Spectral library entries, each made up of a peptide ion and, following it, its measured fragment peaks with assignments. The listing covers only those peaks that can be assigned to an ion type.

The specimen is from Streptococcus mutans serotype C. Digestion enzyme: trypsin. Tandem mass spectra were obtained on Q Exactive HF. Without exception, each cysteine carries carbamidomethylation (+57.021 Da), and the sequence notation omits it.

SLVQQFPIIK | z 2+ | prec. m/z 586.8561
84.045;7 "immonium Q-NH3"
84.081;14 "immonium K-NH3"
86.097;46 "immonium L/I"
101.071;7 "immonium Q"
120.081;17 "immonium F"
129.102;20 "y1-H2O"
130.086;9 "y1-NH3"
147.113;19 "y1"
173.128;100 "a2"
183.149;10 "internal PI-CO"
185.165;5 "internal LV-CO"
201.123;75 "b2"
211.144;13 "internal PI"
213.160;2 "internal LV"
228.134;18 "internal VQ"
242.185;3 "y2-H2O"
245.128;3 "internal FP"
257.124;7 "internal QQ"
260.197;18 "y2"
276.134;2 "internal QF"
282.182;2 "b3-H2O"
300.191;8 "b3"
324.228;7 "internal PII"
356.195;5 "internal VQQ"
358.212;5 "internal FPI"
373.280;3 "y3"
470.333;63 "y4"
503.259;4 "internal VQQF"
617.402;22 "y5"
728.436;14 "y6-NH3"
745.460;19 "y6"
856.492;24 "y7-NH3"
873.517;19 "y7"
972.586;19 "y8"
Certainty: 0.99

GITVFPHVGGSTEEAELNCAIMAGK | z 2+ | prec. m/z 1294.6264
204.134;54 "y2"
235.119;55 "internal PH"
254.150;55 "b3-H2O"
272.160;53 "b3"
275.172;46 "y3"
334.188;19 "internal PHV"
353.218;68 "b4-H2O"
371.229;14 "b4"
406.211;100 "y4"
519.297;22 "y5"
750.360;26 "y7"
752.406;16 "b7"
851.475;52 "b8"
864.415;20 "y8"
977.476;24 "y9"
1035.973;20 "y20 2+"
1036.482;41 "y20 2+ 13C"
1611.748;24 "b16"
1737.786;74 "y17"
2070.942;80 "y20"
Certainty: 0.99

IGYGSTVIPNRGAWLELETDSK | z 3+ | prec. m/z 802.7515
171.111;17 "b2"
216.137;11 "y2-H2O"
234.145;96 "y2"
278.113;14 "internal GYG"
349.172;18 "y3"
450.221;56 "y4"
579.260;17 "y5"
692.347;33 "y6"
808.406;75 "y14 2+"
808.908;100 "y14 2+ 13C"
821.377;14 "y7"
864.952;54 "y15 2+"
914.479;18 "b17 2+"
965.005;13 "y17 2+"
965.511;19 "y17 2+ 13C"
1008.524;13 "y18 2+"
1037.024;45 "y19 2+"
1147.070;57 "y21 2+"
1615.781;50 "y14"
Certainty: 0.99